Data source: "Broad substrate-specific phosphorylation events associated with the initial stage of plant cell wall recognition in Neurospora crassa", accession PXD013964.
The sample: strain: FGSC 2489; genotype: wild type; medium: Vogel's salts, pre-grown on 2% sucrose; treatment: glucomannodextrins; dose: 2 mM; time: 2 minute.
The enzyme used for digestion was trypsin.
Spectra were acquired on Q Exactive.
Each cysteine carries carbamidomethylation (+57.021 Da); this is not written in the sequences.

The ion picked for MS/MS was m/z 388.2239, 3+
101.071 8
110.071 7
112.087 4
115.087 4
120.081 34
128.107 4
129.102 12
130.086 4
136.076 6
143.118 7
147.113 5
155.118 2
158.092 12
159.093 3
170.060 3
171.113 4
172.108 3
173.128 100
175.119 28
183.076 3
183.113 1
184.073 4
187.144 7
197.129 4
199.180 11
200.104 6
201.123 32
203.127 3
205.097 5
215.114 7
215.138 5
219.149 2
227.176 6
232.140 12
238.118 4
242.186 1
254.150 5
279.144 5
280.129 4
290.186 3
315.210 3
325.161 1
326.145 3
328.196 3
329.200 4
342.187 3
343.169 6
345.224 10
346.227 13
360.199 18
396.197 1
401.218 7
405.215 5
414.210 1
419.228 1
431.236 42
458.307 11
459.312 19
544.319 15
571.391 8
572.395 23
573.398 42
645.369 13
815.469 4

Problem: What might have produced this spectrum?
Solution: TVFGITLAQGR
Confidence in the match: 0.99
Lower-ranked matches: none

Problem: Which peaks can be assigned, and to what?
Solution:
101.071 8 imm Q
110.071 7 n/a
112.087 4 imm R-NH3
115.087 4 n/a
120.081 34 imm F
128.107 4 n/a
129.102 12 n/a
130.086 4 n/a
136.076 6 n/a
143.118 7 internal GI-CO
147.113 5 n/a
155.118 2 n/a
158.092 12 y1-NH3
159.093 3 n/a
170.060 3 n/a
171.113 4 internal GI
172.108 3 internal AQ-CO
173.128 100 a2
175.119 28 y1
183.076 3 n/a
183.113 1 b2-H2O
184.073 4 n/a
187.144 7 internal IT-CO
197.129 4 internal IT-H2O
199.180 11 n/a
200.104 6 internal AQ
201.123 32 b2
203.127 3 n/a
205.097 5 internal FG
215.114 7 y2-NH3
215.138 5 internal IT
219.149 2 n/a
227.176 6 n/a
232.140 12 y2
238.118 4 n/a
242.186 1 n/a
254.150 5 n/a
279.144 5 n/a
280.129 4 n/a
290.186 3 n/a
315.210 3 n/a
325.161 1 n/a
326.145 3 n/a
328.196 3 n/a
329.200 4 n/a
342.187 3 y3-H2O
343.169 6 y3-NH3
345.224 10 n/a
346.227 13 n/a
360.199 18 y3
396.197 1 n/a
401.218 7 n/a
405.215 5 b4
414.210 1 y4-NH3
419.228 1 internal FGIT
431.236 42 y4
458.307 11 n/a
459.312 19 n/a
544.319 15 y5
571.391 8 n/a
572.395 23 n/a
573.398 42 n/a
645.369 13 y6
815.469 4 y8

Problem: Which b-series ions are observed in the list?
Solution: b2 and b4.

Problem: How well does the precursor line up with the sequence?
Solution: The calculated m/z equals 388.2241; accordingly, the error equals -0.6 ppm.